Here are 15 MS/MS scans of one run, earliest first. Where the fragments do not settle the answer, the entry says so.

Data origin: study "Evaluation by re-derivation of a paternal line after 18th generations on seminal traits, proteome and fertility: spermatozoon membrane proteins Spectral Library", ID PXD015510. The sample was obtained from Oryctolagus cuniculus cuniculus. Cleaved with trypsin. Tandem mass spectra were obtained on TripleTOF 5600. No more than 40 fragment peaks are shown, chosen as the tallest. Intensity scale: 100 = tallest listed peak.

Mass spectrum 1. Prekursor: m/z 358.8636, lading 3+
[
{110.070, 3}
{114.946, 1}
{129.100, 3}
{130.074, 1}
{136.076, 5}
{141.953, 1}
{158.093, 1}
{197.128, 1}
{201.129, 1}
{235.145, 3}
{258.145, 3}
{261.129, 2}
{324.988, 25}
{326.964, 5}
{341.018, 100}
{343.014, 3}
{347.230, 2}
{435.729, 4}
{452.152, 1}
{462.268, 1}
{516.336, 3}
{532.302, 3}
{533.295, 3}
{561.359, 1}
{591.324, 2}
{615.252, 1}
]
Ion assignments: -
Ranking: unassigned

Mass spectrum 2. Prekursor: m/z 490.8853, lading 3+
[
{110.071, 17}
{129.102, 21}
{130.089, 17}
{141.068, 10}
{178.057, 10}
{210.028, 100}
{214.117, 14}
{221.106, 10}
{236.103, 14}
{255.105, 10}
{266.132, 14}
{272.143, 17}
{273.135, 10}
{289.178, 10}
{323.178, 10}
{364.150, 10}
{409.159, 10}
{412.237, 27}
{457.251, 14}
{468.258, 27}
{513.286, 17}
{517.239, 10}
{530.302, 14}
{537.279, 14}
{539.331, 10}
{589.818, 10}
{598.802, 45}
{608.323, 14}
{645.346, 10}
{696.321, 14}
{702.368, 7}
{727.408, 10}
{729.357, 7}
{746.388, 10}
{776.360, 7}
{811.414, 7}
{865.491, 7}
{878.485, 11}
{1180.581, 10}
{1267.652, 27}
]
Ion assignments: -
Ranking: none found

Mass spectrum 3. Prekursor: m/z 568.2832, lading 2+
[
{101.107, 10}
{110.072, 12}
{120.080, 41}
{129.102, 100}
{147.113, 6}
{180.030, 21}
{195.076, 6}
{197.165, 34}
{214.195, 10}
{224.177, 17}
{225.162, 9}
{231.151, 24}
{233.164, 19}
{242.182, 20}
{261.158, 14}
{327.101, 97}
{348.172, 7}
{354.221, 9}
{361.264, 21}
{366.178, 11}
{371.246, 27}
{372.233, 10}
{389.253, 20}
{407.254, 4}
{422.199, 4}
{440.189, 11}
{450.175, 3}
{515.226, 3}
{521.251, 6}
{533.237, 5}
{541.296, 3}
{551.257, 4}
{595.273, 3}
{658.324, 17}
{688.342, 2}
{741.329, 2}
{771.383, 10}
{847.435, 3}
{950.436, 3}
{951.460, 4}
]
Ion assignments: y1-H2O (129.102) | y2 (261.158) | a1 (101.107) | y1 (147.113) | y7 (847.435)
Ranking:
* KC[Carbamidomethyl]LEVNMNK - possible

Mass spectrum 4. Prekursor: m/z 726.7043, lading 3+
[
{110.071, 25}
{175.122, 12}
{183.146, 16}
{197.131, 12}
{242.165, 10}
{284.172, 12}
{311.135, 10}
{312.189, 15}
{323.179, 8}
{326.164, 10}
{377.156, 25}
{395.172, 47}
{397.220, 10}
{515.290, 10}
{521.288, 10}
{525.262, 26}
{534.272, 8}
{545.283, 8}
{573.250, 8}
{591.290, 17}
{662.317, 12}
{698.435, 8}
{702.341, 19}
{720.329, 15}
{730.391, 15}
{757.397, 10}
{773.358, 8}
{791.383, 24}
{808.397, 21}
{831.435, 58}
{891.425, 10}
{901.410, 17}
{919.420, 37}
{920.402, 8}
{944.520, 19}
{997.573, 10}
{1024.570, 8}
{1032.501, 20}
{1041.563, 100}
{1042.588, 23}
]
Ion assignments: -
Ranking: no reliable match

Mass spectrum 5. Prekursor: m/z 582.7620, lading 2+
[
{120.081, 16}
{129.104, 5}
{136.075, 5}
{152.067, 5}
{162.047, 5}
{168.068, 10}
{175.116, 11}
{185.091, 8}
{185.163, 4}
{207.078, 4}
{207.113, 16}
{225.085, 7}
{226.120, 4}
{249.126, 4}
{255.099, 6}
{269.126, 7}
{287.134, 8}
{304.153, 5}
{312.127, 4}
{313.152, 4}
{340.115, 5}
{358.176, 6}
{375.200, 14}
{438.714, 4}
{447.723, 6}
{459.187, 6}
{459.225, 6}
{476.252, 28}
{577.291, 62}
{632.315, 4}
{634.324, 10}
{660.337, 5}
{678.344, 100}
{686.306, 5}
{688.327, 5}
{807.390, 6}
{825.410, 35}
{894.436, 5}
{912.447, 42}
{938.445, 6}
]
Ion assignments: -
Ranking: unknown

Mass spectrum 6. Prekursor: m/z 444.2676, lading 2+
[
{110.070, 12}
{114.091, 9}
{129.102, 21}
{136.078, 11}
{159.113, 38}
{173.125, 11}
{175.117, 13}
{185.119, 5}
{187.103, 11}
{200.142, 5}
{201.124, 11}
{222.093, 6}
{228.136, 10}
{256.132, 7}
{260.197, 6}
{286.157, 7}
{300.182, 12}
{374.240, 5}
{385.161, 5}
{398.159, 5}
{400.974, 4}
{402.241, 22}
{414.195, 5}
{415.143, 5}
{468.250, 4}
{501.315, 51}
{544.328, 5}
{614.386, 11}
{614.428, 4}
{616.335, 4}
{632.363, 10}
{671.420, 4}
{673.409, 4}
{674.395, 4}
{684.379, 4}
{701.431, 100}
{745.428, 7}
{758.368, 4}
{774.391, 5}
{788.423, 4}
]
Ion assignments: y6 (701.431) | y4 (501.315) | a2 (159.113) | y3 (402.241) | y1 (175.117) | b2 (187.103) | y5 (614.386) | b3-H2O (256.132)
Ranking:
* SVSLVVQR - probable
PTMs: none; Matched intensity: 54%; Bonds covered: 5 of 7; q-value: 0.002; Source protein: Dynein axonemal heavy chain 17 (DNAH17, A0A5F9D8M1); Order taken from the database: S1-V2, V6-Q7

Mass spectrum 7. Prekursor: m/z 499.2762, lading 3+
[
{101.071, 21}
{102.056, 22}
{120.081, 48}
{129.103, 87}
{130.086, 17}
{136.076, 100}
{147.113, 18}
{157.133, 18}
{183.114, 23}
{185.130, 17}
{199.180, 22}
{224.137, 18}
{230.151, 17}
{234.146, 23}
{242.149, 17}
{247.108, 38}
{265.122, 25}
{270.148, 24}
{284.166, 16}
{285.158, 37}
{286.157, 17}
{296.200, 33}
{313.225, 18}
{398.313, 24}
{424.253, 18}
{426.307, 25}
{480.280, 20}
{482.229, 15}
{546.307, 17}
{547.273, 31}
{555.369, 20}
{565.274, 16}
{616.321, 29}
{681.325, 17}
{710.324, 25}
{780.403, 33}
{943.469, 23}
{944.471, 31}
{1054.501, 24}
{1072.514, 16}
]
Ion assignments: y1-H2O (129.103) | imm. E (102.056) | a1 (101.071) | b2-H2O (224.137) | y1 (147.113) | y1-NH3 (130.086) | b2 (242.149)
Ranking:
* QLALKEAGAPGAGAGGK - possible

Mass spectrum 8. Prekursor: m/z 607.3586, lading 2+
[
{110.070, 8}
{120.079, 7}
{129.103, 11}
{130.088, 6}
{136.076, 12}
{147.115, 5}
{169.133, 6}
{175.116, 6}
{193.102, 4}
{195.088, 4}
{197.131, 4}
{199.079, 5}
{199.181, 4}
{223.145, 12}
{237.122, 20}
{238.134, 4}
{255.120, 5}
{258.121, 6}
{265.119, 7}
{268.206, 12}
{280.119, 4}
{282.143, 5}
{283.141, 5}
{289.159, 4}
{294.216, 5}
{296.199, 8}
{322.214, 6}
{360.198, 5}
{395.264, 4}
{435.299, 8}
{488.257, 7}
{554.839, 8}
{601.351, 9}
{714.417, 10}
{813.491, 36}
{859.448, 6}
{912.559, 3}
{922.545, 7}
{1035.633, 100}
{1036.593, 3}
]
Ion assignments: y6 (714.417) | y5 (601.351) | y4 (488.257) | y1 (175.116) | y3 (360.198) | y2 (289.159)
Ranking:
* GWKKILQANR - probable
PTMs: none; Matched intensity: 10%; Bonds covered: 6 of 9; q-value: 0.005; Source protein: RNA-directed DNA polymerase (A0A5F9CU20); Order taken from the database: G1-K4

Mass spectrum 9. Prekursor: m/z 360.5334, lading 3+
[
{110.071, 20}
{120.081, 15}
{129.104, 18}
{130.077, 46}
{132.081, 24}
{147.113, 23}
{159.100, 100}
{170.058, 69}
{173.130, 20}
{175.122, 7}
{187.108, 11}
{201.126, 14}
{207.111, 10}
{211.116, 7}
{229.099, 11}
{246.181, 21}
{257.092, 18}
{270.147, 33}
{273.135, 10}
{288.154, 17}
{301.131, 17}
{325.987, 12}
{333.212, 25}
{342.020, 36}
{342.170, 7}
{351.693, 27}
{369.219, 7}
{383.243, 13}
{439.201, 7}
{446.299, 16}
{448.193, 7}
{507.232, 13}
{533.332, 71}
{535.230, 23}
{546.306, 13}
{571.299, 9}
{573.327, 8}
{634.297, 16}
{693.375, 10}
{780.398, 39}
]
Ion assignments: y6 (780.398) | y1 (147.113) | internal-SFYH (535.230) | y2 (246.181) | imm. H (110.071) | a2 (173.130) | y1-H2O (129.104) | imm. F (120.081) | b2 (201.126) | y3 (383.243) | y4 (546.306) | y5 (693.375) | b4-H2O (369.219)
Ranking:
* ISVSFYHVK - confident
PTMs: none; Matched intensity: 27%; Bonds covered: 7 of 8; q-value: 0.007; Source protein: Eukaryotic translation initiation factor 3 subunit B (EIF3B, A0A4P1LX85); Order taken from the database: I1-S2

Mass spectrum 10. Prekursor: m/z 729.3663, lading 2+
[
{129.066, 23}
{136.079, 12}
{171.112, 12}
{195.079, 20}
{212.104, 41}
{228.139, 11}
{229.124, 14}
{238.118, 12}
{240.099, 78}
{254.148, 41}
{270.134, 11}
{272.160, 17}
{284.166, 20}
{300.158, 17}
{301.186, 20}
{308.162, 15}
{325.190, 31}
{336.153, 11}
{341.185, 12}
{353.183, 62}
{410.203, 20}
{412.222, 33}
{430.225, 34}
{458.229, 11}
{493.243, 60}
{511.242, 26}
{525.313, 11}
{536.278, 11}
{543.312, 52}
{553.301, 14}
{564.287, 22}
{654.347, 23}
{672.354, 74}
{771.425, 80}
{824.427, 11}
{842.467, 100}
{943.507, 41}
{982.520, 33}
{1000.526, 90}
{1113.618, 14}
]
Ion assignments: -
Ranking: unassigned

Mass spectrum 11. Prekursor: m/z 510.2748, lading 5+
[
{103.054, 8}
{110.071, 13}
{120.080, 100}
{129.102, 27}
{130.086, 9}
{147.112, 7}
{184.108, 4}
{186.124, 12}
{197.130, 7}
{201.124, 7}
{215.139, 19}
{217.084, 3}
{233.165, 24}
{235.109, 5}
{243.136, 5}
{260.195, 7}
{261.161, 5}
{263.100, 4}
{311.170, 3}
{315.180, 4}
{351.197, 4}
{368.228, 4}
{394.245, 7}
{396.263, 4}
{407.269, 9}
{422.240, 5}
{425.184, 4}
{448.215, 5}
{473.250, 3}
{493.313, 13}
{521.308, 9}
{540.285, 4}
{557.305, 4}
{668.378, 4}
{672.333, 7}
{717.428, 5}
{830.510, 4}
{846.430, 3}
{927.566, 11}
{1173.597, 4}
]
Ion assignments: -
Ranking: unknown

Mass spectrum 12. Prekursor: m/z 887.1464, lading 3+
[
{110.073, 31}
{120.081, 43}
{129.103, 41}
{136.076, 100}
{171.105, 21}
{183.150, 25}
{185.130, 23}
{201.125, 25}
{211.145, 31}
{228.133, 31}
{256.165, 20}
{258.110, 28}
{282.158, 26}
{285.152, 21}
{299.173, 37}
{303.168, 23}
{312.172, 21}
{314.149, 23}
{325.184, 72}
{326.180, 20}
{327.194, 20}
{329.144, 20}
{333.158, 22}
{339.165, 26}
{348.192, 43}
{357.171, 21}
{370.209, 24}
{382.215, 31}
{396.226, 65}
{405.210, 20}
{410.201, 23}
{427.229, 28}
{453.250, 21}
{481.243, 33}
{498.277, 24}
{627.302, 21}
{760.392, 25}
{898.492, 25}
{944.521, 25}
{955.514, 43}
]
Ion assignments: -
Ranking: no reliable match

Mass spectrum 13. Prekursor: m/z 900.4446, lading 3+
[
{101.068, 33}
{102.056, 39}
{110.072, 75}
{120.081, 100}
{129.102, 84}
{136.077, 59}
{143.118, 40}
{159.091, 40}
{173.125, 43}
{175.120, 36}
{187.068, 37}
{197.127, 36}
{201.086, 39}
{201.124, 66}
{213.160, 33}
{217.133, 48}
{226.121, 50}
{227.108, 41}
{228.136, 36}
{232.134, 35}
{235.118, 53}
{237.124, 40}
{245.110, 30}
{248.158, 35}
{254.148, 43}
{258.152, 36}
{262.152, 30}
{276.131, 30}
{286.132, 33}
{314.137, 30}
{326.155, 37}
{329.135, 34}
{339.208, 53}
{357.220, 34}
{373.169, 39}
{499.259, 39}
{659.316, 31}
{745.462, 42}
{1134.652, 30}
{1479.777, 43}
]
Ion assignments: -
Ranking: no confident match

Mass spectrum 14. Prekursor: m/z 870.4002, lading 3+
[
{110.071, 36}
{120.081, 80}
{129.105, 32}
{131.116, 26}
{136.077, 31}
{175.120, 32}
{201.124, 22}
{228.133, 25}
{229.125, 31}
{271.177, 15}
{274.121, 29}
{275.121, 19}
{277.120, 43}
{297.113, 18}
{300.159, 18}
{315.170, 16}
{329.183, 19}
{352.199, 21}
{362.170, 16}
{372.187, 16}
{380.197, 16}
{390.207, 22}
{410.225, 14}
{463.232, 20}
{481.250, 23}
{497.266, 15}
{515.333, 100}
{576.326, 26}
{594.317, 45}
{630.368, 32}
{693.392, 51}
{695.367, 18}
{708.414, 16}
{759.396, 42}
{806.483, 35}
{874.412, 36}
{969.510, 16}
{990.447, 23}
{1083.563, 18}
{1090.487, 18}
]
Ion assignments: -
Ranking: unidentified

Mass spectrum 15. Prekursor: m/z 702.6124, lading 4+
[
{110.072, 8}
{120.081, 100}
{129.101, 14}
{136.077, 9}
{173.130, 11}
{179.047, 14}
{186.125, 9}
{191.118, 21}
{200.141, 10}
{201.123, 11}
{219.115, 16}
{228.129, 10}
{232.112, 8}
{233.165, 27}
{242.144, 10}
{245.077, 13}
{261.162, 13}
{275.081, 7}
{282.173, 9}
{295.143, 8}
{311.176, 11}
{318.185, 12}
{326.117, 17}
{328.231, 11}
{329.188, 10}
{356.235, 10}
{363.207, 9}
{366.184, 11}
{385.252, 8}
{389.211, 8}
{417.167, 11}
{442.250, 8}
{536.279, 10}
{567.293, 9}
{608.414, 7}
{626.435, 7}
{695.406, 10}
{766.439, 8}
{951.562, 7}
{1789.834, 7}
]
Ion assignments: -
Ranking: no peptide assigned